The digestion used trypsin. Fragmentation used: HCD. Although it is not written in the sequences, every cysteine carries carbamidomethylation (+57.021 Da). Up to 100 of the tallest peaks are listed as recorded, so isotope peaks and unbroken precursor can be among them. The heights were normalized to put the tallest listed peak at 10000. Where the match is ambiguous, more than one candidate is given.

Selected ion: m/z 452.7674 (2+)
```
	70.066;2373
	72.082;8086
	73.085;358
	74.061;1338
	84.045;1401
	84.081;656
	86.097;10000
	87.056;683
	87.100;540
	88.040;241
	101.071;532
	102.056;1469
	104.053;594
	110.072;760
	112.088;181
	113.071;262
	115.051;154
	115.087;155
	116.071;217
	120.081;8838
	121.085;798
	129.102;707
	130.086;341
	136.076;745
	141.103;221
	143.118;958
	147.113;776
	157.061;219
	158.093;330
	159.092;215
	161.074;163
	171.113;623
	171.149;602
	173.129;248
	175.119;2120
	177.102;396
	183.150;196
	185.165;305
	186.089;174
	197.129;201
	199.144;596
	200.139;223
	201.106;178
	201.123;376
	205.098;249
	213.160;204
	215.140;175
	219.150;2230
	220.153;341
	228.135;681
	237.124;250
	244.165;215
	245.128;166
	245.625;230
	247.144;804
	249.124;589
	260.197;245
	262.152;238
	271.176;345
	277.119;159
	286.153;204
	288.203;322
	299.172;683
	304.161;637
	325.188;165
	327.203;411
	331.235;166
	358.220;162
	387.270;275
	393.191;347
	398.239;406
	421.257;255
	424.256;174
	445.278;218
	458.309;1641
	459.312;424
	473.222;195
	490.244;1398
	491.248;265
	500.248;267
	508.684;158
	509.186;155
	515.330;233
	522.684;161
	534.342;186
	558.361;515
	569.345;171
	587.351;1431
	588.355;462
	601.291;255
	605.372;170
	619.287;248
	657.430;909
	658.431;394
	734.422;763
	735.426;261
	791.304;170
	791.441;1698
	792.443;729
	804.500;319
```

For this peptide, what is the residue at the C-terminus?
Arginine, written R.

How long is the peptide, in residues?
Number of residues: 8.

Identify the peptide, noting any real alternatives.
LGFEAVLR
Posterior probability: 0.99

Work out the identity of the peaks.
175.119 [y1] | 288.203 [y2] | 387.270 [y3] | 458.309 [y4] | 587.351 [y5] | 734.422 [y6] | 791.441 [y7] | 171.113 [b2] | 158.093 [y1-NH3] | 271.176 [y2-NH3] | 569.345 [y5-H2O] | 500.248 [b5-H2O] | 143.118 [a2] | 177.102 [int. GF-CO] | 185.165 [int. VL-CO] | 205.098 [int. GF] | 213.160 [int. VL] | 249.124 [int. FE-CO] | 277.119 [int. FE] | 72.082 [imm(V)] | 84.045 [imm(E-H2O)] | 86.097 [imm(L/I)] | 102.056 [imm(E)] | 112.088 [imm(R-NH3)] | 120.081 [imm(F)] | 73.085 [imm(V)+i] | 87.100 [imm(L/I)+i] | 121.085 [imm(F)+i] | 459.312 [y4+i] | 588.355 [y5+i] | 735.426 [y6+i] | 792.443 [y7+i]
Another precursor seems to contribute: VFVLNALK (2+, m/z 452.29): 147.113 [y1] | 247.144 [b2] | 260.197 [y2] | 331.235 [y3] | 445.278 [y4] | 558.361 [y5] | 657.430 [y6] | 804.500 [y7]